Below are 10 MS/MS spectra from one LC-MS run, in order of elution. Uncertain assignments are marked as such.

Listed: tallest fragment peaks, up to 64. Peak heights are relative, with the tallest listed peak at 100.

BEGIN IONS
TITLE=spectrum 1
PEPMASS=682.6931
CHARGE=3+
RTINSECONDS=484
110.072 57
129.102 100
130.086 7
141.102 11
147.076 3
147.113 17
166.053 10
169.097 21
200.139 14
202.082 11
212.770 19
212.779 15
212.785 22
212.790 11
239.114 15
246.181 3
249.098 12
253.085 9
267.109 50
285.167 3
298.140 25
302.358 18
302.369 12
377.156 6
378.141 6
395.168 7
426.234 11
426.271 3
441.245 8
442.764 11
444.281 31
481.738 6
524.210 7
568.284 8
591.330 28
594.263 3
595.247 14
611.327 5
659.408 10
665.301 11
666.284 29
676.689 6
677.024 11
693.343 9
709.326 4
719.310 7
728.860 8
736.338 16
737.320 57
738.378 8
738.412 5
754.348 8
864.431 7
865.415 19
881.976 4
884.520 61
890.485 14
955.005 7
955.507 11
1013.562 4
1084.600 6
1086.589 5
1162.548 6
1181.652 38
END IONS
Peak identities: none made
Call: not identified

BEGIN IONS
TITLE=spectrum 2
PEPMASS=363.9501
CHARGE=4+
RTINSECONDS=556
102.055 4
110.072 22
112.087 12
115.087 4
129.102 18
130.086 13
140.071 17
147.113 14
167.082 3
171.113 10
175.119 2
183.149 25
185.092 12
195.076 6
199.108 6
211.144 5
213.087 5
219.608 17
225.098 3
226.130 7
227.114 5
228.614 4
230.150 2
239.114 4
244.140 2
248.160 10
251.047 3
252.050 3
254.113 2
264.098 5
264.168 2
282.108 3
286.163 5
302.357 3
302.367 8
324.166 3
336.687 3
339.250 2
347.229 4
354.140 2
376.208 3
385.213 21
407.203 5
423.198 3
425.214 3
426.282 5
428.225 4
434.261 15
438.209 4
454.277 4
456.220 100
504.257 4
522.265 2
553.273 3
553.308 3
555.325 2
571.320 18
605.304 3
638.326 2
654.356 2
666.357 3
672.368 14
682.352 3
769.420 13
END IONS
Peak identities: [(147.113, "y1 +K"), (248.160, "y2 +T"), (347.229, "y3 +V"), (434.261, "y4 +S"), (571.320, "y5 +H"), (286.163, "y5^2+"), (672.368, "y6 +T"), (336.687, "y6^2+"), (769.420, "y7 +P"), (385.213, "y7^2+"), (129.102, "y1-H2O"), (130.086, "y1-NH3"), (230.150, "y2-H2O"), (553.308, "y5-H2O"), (654.356, "y6-H2O"), (376.208, "y7-H2O^2+"), (213.087, "b2-H2O"), (456.220, "b4-H2O"), (228.614, "b4-H2O^2+"), (553.273, "b5-H2O"), (666.357, "b6-H2O"), (102.055, "a1"), (171.113, "int PT-CO"), (183.149, "int PL-CO"), (199.108, "int PT"), (211.144, "int PL"), (225.098, "int HS"), (226.130, "int SR-H2O"), (239.114, "int TH"), (244.140, "int SR"), (324.166, "int HSV"), (423.198, "int PTHS"), (425.214, "int THSV"), (454.277, "int SRPL"), (522.265, "int PTHSV"), (110.072, "immonium H"), (112.087, "immonium R-NH3")]
Call: ETSRPLPTHSVTK
P(correct): 99%
Theoretical neutral mass: 1451.7732 Da
Backbone bonds with an ion: 7 of 12
Order taken from the database: E1-L6

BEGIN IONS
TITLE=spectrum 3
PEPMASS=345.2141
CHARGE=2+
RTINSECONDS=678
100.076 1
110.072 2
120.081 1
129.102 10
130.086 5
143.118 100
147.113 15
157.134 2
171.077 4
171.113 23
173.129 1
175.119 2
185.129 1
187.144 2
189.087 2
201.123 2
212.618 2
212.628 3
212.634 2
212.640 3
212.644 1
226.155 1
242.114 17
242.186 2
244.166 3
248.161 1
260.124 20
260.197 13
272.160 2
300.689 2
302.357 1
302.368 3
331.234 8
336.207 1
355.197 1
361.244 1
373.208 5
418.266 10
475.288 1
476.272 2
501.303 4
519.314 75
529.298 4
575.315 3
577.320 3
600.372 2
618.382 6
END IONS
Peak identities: [(147.113, "y1 +K"), (260.197, "y2 +L"), (331.234, "y3 +A"), (418.266, "y4 +S"), (519.314, "y5 +T"), (618.382, "y6 +V"), (171.113, "b2 +AV"), (272.160, "b3 +T"), (129.102, "y1-H2O"), (130.086, "y1-NH3"), (242.186, "y2-H2O"), (201.123, "y4-NH3^2+"), (501.303, "y5-H2O"), (600.372, "y6-H2O"), (300.689, "y6-H2O^2+"), (143.118, "a2"), (244.166, "a3"), (336.207, "parent-H2O^2+"), (157.134, "int AL-CO"), (171.077, "int TS-H2O"), (185.129, "int AL"), (189.087, "int TS"), (242.114, "int TSA-H2O"), (260.124, "int TSA"), (373.208, "int TSAL")]
Call: AVTSALK
P(correct): 98%
Theoretical neutral mass: 688.4119 Da
Backbone bonds with an ion: 6 of 6
Species: Legionella pneumophila
Order taken from the database: none

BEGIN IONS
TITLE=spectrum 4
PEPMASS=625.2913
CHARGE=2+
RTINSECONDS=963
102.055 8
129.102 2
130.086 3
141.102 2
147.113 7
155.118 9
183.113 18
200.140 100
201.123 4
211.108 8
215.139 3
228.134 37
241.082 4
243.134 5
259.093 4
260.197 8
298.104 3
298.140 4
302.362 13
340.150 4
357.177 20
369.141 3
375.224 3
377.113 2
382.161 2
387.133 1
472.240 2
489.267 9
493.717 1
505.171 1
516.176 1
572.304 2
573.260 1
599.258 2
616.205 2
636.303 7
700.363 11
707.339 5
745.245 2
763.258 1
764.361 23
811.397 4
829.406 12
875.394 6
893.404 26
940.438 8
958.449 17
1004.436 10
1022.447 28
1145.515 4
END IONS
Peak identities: [(147.113, "y1 +K"), (260.197, "y2 +L"), (375.224, "y3 +D"), (489.267, "y4 +N"), (636.303, "y5 +M[Oxidation]"), (707.339, "y6 +A"), (764.361, "y7 +G"), (893.404, "y8 +E"), (1022.447, "y9 +E"), (228.134, "b2 +NL"), (357.177, "b3 +E"), (129.102, "y1-H2O"), (130.086, "y1-NH3"), (472.240, "y4-NH3"), (572.304, "y5-CH4SO"), (700.363, "y7-CH4SO"), (829.406, "y8-CH4SO"), (875.394, "y8-H2O"), (958.449, "y9-CH4SO"), (1004.436, "y9-H2O"), (211.108, "b2-NH3"), (340.150, "b3-NH3"), (200.140, "a2"), (215.139, "int LE-CO"), (241.082, "int EE-H2O"), (243.134, "int LE"), (259.093, "int EE"), (377.113, "int M[Oxidation]ND"), (102.055, "immonium E")]
Call: NLEEGAM[Oxidation]NDLK
P(correct): 99%
Theoretical neutral mass: 1248.5656 Da
Backbone bonds with an ion: 9 of 10
Order taken from the database: N1-L2

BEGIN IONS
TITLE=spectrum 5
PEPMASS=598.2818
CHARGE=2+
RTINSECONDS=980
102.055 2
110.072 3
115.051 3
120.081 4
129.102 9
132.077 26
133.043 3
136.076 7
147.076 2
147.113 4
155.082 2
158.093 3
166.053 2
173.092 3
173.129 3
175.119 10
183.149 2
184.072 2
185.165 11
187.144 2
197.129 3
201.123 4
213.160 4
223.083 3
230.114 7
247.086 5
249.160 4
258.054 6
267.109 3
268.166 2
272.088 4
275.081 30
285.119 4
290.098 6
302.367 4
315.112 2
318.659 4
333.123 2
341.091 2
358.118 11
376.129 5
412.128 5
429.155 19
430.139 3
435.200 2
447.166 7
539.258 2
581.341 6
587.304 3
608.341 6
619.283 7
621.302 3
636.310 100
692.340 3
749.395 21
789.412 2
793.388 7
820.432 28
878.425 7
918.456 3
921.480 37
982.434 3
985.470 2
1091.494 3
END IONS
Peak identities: [(175.119, "y1 +R"), (539.258, "y4 +SNY"), (636.310, "y5 +P"), (318.659, "y5^2+"), (749.395, "y6 +I"), (820.432, "y7 +A"), (921.480, "y8 +T"), (275.081, "b2 +NC[Carbamidomethyl]"), (376.129, "b3 +T"), (447.166, "b4 +A"), (158.093, "y1-NH3"), (435.200, "y3-NH3"), (619.283, "y5-NH3"), (258.054, "b2-NH3"), (358.118, "b3-H2O"), (429.155, "b4-H2O"), (430.139, "b4-NH3"), (247.086, "a2"), (155.082, "int TA-H2O"), (173.092, "int TA"), (315.112, "int C[Carbamidomethyl]TA-H2O"), (333.123, "int C[Carbamidomethyl]TA"), (133.043, "immonium C(cam)"), (136.076, "immonium Y")]
Call: NC[Carbamidomethyl]TAIPSNYR
P(correct): 99%
Theoretical neutral mass: 1194.5452 Da
Backbone bonds with an ion: 6 of 9
Species: Legionella pneumophila
Order taken from the database: N1-C2, S7-Y9

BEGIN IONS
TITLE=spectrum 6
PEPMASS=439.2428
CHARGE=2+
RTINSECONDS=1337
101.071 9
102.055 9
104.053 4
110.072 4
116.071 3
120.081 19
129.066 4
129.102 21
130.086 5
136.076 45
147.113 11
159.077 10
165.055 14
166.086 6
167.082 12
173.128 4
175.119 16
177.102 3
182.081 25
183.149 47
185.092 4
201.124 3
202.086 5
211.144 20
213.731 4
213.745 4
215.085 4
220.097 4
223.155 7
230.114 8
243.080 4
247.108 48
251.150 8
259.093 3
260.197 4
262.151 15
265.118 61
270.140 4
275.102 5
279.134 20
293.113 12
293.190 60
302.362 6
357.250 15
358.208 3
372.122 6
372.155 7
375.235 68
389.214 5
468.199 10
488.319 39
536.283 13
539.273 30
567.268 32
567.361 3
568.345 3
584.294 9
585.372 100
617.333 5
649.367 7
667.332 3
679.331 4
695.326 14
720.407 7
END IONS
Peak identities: [(175.119, "y1 +R"), (262.151, "y2 +S"), (375.235, "y3 +L"), (488.319, "y4 +I"), (585.372, "y5 +P"), (293.190, "y5^2+"), (293.113, "b2 +EY"), (358.208, "y3-NH3"), (567.361, "y5-H2O"), (568.345, "y5-NH3"), (275.102, "b2-H2O"), (372.155, "b3-H2O"), (102.055, "a1"), (265.118, "a2"), (173.128, "int LS-CO"), (183.149, "int PI-CO"), (201.124, "int LS"), (211.144, "int PI"), (136.076, "immonium Y")]
Call: EYPILSR
P(correct): 90%
Theoretical neutral mass: 876.4705 Da
Backbone bonds with an ion: 5 of 6
Order taken from the database: E1-Y2

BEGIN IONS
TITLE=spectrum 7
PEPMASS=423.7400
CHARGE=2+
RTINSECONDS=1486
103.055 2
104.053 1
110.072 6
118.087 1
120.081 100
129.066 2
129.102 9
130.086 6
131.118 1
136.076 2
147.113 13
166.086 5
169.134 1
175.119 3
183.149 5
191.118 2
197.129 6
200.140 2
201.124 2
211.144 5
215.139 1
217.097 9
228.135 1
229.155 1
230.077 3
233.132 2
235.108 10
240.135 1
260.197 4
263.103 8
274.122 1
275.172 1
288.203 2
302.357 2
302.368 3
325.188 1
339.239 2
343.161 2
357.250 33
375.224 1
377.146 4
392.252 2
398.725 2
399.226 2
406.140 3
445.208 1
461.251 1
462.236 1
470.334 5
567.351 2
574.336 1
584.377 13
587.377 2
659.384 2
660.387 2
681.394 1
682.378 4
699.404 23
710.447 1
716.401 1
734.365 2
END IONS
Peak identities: [(147.113, "y1 +K"), (260.197, "y2 +L"), (357.250, "y3 +P"), (470.334, "y4 +L"), (584.377, "y5 +N"), (699.404, "y6 +D"), (263.103, "b2 +FD"), (377.146, "b3 +N"), (129.102, "y1-H2O"), (130.086, "y1-NH3"), (339.239, "y3-H2O"), (567.351, "y5-NH3"), (681.394, "y6-H2O"), (682.378, "y6-NH3"), (235.108, "a2"), (183.149, "int LP-CO"), (200.140, "int NL-CO"), (211.144, "int LP"), (228.135, "int NL"), (230.077, "int DN"), (325.188, "int NLP"), (343.161, "int DNL"), (120.081, "immonium F")]
Call: FDNLPLK
P(correct): 99%
Theoretical neutral mass: 845.4647 Da
Backbone bonds with an ion: 6 of 6
Order taken from the database: none

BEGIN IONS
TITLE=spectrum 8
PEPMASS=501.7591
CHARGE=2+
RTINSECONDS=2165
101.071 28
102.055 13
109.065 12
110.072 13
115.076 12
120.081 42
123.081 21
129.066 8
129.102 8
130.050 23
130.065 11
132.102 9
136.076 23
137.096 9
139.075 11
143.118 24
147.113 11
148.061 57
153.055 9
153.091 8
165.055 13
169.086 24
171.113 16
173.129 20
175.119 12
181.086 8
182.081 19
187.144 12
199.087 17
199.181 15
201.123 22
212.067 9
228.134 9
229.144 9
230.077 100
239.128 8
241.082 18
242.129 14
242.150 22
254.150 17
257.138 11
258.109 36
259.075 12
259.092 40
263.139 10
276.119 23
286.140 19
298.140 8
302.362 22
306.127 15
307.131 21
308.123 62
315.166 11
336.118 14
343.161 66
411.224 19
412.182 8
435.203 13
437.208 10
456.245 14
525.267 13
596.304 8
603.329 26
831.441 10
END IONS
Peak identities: [(148.061, "y1 +E"), (276.119, "y2 +Q"), (230.077, "b2 +DN"), (343.161, "b3 +L"), (456.245, "b4 +I"), (130.050, "y1-H2O"), (258.109, "y2-H2O"), (259.092, "y2-NH3"), (212.067, "b2-H2O"), (596.304, "b6-H2O"), (315.166, "a3"), (101.071, "immonium Q"), (102.055, "immonium E")]
Call: DNLIASLQE
P(correct): 85%
Theoretical neutral mass: 1001.5029 Da
Backbone bonds with an ion: 5 of 8
Order taken from the database: D1-N2, A5-L7

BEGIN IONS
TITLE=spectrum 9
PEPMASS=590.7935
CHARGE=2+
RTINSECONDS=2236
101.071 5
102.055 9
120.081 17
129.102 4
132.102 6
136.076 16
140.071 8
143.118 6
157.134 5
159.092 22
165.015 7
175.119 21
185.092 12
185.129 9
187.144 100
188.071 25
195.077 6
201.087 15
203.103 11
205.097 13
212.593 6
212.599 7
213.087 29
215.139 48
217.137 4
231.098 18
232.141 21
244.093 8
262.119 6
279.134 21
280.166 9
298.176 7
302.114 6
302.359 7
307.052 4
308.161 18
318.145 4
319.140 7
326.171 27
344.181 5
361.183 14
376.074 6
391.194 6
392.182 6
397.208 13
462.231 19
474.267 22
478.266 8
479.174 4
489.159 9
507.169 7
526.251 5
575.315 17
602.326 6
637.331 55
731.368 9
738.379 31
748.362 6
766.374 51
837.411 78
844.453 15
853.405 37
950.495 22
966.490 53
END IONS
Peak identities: [(175.119, "y1 +R"), (232.141, "y2 +G"), (361.183, "y3 +E"), (474.267, "y4 +L"), (637.331, "y5 +Y"), (766.374, "y6 +E"), (837.411, "y7 +A"), (950.495, "y8 +I"), (231.098, "b2 +ET"), (344.181, "b3 +I"), (748.362, "y6-H2O"), (213.087, "b2-H2O"), (326.171, "b3-H2O"), (397.208, "b4-H2O"), (526.251, "b5-H2O"), (102.055, "a1"), (203.103, "a2"), (136.076, "immonium Y")]
Call: ETIAEYLEGR
P(correct): 90%
Theoretical neutral mass: 1179.5772 Da
Backbone bonds with an ion: 8 of 9
Order taken from the database: E1-T2

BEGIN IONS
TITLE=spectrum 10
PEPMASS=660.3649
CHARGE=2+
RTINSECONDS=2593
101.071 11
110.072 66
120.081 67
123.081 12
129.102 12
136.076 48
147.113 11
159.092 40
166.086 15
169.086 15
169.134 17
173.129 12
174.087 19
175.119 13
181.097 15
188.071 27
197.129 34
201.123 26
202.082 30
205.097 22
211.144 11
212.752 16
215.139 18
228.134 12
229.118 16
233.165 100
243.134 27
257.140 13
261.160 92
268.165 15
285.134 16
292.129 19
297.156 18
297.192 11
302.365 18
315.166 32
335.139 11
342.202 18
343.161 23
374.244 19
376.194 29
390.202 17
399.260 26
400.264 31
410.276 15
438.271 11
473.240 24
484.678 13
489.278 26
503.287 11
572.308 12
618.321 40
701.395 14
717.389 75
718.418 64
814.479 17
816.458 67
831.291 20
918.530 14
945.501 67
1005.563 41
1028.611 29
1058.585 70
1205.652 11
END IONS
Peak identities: [(147.113, "y1 +K"), (718.418, "y6"), (918.530, "y8 +SI"), (1005.563, "y9 +S"), (503.287, "y9^2+"), (202.082, "b2 +NS"), (315.166, "b3 +L"), (129.102, "y1-H2O"), (814.479, "y7-NH3"), (297.156, "b3-H2O"), (174.087, "a2"), (120.081, "immonium F")]
Call: NSLSSIPLFDVK
P(correct): 90%
Theoretical neutral mass: 1318.7133 Da
Backbone bonds with an ion: 5 of 11
Order taken from the database: N1-S2, S5-I6, P7-V11
Another precursor seems to contribute: IFLEVVELGGSR [z=2] - y1 175.119, b2 261.160, b3 374.244, y4 376.194, y5 489.278, y6 618.321, y7 717.389, y8 816.458, y9 945.501, y10 1058.585, y11 1205.652

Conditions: The material is from Legionella pneumophila. Peptides were produced with trypsin as the protease. Fragmentation: HCD; instrument: Q Exactive.